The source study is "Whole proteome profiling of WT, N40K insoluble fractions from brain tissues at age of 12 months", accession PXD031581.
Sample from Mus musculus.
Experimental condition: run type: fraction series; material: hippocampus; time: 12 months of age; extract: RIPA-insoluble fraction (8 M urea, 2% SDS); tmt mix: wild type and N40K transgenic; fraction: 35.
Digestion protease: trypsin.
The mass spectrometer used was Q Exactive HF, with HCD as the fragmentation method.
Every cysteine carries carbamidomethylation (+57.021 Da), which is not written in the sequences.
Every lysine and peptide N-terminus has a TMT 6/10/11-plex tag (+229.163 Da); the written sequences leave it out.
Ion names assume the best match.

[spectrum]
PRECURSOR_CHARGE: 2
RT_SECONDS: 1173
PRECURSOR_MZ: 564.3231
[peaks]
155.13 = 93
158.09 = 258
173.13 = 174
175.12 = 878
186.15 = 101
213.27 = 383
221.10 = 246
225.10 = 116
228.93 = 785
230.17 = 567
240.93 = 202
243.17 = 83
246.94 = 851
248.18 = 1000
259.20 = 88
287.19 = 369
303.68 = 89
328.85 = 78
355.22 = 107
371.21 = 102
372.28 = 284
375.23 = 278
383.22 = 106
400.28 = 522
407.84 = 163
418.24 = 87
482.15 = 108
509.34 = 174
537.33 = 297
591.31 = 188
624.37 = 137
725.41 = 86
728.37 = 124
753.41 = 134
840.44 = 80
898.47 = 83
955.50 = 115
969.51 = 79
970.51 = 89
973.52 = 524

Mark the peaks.
y1 = 175.12, y3 = 375.23, y5 = 591.31, y6 = 728.37, b1 = 287.19, b2 = 400.28, b3 = 537.33, b4 = 624.37, b5 = 753.41, b6 = 840.44, y1-NH3 = 158.09, b4-H2O^2 = 303.68, a1 = 259.20, a2 = 372.28, a3 = 509.34, a5 = 725.41, whole tag = 230.17

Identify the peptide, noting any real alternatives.
* GIHSESLR - 99%

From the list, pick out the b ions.
b1, b2, b3, b4, b5 and b6.